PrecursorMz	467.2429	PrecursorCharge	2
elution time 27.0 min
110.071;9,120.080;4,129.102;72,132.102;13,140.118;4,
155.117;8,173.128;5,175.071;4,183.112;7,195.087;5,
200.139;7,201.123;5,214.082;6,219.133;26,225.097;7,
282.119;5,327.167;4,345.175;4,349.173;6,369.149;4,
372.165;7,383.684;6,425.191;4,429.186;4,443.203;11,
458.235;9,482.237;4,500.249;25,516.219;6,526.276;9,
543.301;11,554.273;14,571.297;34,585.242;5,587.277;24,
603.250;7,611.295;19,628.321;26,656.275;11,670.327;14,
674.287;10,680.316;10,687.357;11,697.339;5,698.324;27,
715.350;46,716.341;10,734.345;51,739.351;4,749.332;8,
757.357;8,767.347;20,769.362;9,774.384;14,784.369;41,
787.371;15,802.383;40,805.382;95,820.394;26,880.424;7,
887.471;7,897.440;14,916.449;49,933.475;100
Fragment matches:
132.102	y1 +L
219.133	y2 +S
500.249	y5 +HGS
587.277	y6 +S
734.345	y7 +F
805.382	y8 +A
200.139	b2 +KA
571.297	b5 +FSH
628.321	b6 +G
715.350	b7 +S
802.383	b8 +S
201.123	y2-H2O
345.175	y4-H2O
482.237	y5-H2O
716.341	y7-H2O
787.371	y8-H2O
183.112	b2-NH3
554.273	b5-NH3
611.295	b6-NH3
697.339	b7-H2O
698.324	b7-NH3
349.173	b7-H2O++
784.369	b8-H2O
543.301	a5
687.357	a7
774.384	a8
458.235	precursor-H2O++
933.475	precursor
175.071	int. SS
195.087	int. HG
225.097	int. SH
282.119	int. SHG
369.149	int. SHGS
372.165	int. FSH
429.186	int. FSHG
443.203	int. AFSH
110.071	imm(H)
120.080	imm(F)
What it could be:
1. KAFSHGSSL	99%
Modified residues: none | Precursor mass error: -0.4 ppm | Matched intensity: 69% | Cleavages seen: 8 of 8 | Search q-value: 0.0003 | Measured neutral mass: 932.471 Da | Order not shown by the fragments: none

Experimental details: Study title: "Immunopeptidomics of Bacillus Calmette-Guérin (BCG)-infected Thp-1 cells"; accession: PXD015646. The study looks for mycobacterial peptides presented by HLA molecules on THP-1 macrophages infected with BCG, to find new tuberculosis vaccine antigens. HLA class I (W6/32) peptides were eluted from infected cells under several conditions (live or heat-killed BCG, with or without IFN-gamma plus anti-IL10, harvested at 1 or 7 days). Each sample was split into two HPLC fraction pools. Digestion protocol: none (no protease). Run on Orbitrap Fusion Lumos.